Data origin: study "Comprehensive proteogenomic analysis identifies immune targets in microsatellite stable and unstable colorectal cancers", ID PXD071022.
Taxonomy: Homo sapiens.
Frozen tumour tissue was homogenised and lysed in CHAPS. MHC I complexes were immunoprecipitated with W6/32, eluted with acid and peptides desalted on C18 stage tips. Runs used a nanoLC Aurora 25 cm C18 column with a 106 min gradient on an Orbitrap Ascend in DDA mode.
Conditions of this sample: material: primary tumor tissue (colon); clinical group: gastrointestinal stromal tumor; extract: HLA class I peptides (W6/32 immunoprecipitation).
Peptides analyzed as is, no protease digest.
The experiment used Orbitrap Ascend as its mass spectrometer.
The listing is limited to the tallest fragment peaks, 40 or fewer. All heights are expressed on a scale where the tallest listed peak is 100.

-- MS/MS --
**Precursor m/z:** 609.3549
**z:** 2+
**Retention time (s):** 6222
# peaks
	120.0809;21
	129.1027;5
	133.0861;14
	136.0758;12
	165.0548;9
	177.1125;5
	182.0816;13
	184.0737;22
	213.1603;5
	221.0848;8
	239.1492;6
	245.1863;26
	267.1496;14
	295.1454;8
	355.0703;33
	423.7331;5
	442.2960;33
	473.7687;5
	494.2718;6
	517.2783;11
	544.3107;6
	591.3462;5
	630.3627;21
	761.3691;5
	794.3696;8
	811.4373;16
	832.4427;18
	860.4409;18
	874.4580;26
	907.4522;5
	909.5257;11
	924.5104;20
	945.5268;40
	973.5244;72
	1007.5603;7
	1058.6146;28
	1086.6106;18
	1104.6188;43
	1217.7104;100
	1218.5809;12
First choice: IPMGKSM(ox)LVLL [50%]; IPM(ox)GKSMLVLL [45%]
Protein's organism: Homo sapiens; Precursor neutral mass: 1216.695 Da
Ions assigned for the first candidate:
245.1863  y2
761.3691  b7
874.4580  b8
909.5257  b9-CH4SO
945.5268  a9
973.5244  b9
1007.5603  y9
1058.6146  a10
1086.6106  b10
1104.6188  y10
1217.7104  precursor